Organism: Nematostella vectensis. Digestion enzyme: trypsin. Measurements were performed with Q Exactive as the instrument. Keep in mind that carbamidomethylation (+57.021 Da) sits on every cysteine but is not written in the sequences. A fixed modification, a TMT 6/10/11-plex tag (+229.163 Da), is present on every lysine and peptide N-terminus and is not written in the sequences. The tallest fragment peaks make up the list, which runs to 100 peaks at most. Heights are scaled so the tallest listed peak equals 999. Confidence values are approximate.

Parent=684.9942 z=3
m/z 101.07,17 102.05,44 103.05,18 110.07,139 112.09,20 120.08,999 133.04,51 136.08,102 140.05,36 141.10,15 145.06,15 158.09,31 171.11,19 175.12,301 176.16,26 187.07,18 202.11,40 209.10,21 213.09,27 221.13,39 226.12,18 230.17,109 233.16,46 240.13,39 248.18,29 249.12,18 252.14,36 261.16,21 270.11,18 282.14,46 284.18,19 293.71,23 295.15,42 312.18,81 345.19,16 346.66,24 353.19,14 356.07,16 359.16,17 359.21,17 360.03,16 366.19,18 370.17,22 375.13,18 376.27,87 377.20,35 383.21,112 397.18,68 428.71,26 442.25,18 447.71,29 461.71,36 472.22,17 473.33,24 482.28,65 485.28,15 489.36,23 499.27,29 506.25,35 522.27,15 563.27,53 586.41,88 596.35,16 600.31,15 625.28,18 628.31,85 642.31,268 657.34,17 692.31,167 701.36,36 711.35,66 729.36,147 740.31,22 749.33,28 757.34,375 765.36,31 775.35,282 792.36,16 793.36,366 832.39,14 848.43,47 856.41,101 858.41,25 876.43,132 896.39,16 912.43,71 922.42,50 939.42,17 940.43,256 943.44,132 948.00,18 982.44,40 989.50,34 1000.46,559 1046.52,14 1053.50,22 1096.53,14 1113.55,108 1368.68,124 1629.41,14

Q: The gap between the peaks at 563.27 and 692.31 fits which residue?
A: The spacing of 129.04 matches glutamate (E), whose residue mass is 129.04.

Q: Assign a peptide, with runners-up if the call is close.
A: M[+15.9949]EGETFLGSVDCVAHR - 0.99

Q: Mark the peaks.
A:
102.05	imm(E)
110.07	imm(H)
112.09	imm(R-NH3)
120.08	imm(F)
133.04	imm(C(cam))
145.06	int(GS)
158.09	y1-NH3
171.11	int(LG)
175.12	y1
187.07	int(EG)
209.10	int(AH)
221.13	int(TF-CO)
230.17	intact tag
233.16	int(FL-CO)
249.12	int(TF)
261.16	int(FL)
295.15	y2-NH3
312.18	y2
359.16	int(GSVD)
366.19	y3-NH3
370.17	y6-H2O++
375.13	int(VDC)
377.20	b1
383.21	y3
428.71	y7++
442.25	b2-CH4SO
472.22	y8++
482.28	y4
499.27	b3-CH4SO
506.25	b2
563.27	b3
625.28	y5-NH3
628.31	b4-CH4SO
642.31	y5
692.31	b4
729.36	b5-CH4SO
740.31	y6-NH3
757.34	y6
765.36	y14-H2O++
775.35	b5-H2O
793.36	b5
856.41	y7
876.43	b6-CH4SO
912.43	a6
922.42	b6-H2O
940.43	b6
943.44	y8
982.44	y9-H2O
989.50	b7-CH4SO
1000.46	y9
1053.50	b7
1113.55	y10

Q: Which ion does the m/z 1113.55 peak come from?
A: Identity of m/z 1113.55: y10 - the last 10 residues (LGSVDCVAHR), charge 1+.

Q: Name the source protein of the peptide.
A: DnaJ homolog subfamily C member 10 (NEMVEDRAFT_v1g163820, A7RXE0), residues 586 to 601.